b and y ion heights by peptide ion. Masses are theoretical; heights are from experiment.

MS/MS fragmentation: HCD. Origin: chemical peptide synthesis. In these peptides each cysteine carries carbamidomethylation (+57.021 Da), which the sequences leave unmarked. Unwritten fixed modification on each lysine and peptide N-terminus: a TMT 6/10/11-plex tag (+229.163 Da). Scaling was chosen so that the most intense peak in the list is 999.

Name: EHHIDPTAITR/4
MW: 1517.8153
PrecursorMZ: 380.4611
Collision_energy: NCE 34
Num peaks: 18
175.119 190 y1
195.129 30 y3++
248.639 10 b2++
276.167 430 y2
287.819 80 b5+++
317.169 390 b3++
359.213 110 b1
373.711 90 b4++
389.251 320 y3
431.224 999 b5++
460.288 280 y4
479.751 30 b6++
496.272 370 b2
530.275 10 b7++
561.336 10 y5
633.331 100 b3
746.415 20 b4
861.442 30 b5

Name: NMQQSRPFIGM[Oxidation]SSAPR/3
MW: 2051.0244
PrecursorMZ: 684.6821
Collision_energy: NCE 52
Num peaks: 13
175.119 999 y1
272.172 319 y2
343.209 181 y3
344.213 733 b1
430.241 298 y4
475.254 478 b2
487.756 74 b6++
517.273 149 y5
603.312 425 b3
609.816 42 b8++
694.869 53 b10++
731.371 138 b4
818.403 96 b5

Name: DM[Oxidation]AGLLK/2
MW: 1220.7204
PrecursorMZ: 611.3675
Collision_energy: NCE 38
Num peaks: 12
345.197 999 b1
376.276 999 y1
489.360 599 y2
492.233 160 b2
563.270 110 b3
602.444 170 y3
620.291 90 b4
659.465 539 y4
730.502 480 y5
733.375 150 b5
846.459 150 b6
877.538 70 y6

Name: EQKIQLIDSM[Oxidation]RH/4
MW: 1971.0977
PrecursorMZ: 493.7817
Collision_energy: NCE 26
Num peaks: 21
156.077 230 y1
273.626 130 y4++
312.178 10 y2
331.140 80 y5++
359.213 10 b1
387.682 110 y6++
422.768 679 b3++
444.224 40 y7++
459.213 30 y3
479.310 699 b4++
508.253 10 y8++
543.340 999 b5++
546.245 140 y4
599.882 879 b6++
606.350 80 b11+++
656.424 70 b7++
661.272 460 y5
713.937 90 b8++
774.356 130 y6
887.440 50 y7
1015.499 10 y8

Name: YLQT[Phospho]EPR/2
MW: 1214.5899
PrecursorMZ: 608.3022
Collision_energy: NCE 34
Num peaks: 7
175.119 90 y1
272.172 999 y2
393.234 100 b1
401.214 70 y3
506.318 80 b2
634.376 90 b3
944.433 20 b5

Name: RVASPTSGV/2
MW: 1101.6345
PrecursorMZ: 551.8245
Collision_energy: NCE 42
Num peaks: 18
118.086 629 y1
175.108 999 y2
262.140 290 y3
322.208 569 b4++
363.187 240 y4
370.734 360 b5++
386.271 370 b1
421.258 849 b6++
460.240 260 y5
464.774 430 b7++
485.340 100 b2
493.285 559 b8++
556.377 190 b3
643.409 490 b4
740.462 70 b5
841.509 260 b6
928.541 140 b7
985.563 130 b8

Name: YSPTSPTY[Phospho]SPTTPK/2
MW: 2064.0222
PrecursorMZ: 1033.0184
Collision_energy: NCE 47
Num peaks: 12
376.276 400 y1
393.234 649 b1
473.328 999 y2
480.266 509 b2
574.376 80 y3
577.318 20 b3
675.424 30 y4
678.366 120 b4
765.398 120 b5
772.477 80 y5
859.509 30 y6
963.498 30 b7

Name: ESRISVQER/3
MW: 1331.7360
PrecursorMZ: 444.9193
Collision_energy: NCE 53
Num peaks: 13
175.119 999 y1
301.677 200 b3++
304.162 80 y2
358.219 40 b4++
359.213 430 b1
401.735 30 b5++
432.220 70 y3
444.257 30 y7++
446.245 180 b2
531.289 60 y4
602.346 30 b3
618.321 130 y5
731.405 40 y6

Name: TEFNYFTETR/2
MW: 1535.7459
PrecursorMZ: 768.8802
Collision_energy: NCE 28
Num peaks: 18
175.119 250 y1
276.167 999 y2
331.218 130 b1
405.209 20 y3
460.260 280 b2
506.257 50 y4
607.329 110 b3
653.325 80 y5
721.372 230 b4
816.389 80 y6
884.435 300 b5
930.432 70 y7
1031.504 250 b6
1077.500 240 y8
1132.551 140 b7
1206.543 170 y9
1261.594 490 b8
1362.641 130 b9

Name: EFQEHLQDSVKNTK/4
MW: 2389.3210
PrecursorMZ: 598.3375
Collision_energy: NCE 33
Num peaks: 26
359.213 40 b1
376.276 60 y1
450.724 979 b5++
474.816 100 y4++
477.323 40 y2
497.636 10 y9+++
506.281 60 b2
507.266 240 b6++
524.350 70 y5++
543.323 160 y10+++
567.866 480 y6++
571.296 160 b7++
586.337 10 y11+++
591.366 80 y3
600.661 50 b11+++
625.379 549 y7++
628.809 160 b8++
634.340 150 b3
638.676 20 b12+++
672.325 30 b9++
678.046 20 y13+++
689.409 999 y8++
745.951 490 y9++
763.382 440 b4
814.480 30 y10++
900.441 90 b5

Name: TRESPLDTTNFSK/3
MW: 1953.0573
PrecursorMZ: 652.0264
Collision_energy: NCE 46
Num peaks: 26
244.163 210 b2++
308.684 140 b3++
331.218 130 b1
352.200 160 b4++
376.276 649 y1
400.727 110 b5++
457.269 130 b6++
463.308 999 y2
487.319 100 b2
514.782 979 b7++
521.274 20 y7++
565.306 70 b8++
610.376 370 y3
615.830 20 b9++
616.362 80 b3
672.852 20 b10++
703.394 50 b4
724.419 170 y4
800.446 70 b5
825.467 70 y5
913.530 50 b6
926.514 50 y6
1028.557 250 b7
1041.541 20 y7
1129.605 20 b8
1344.696 10 b10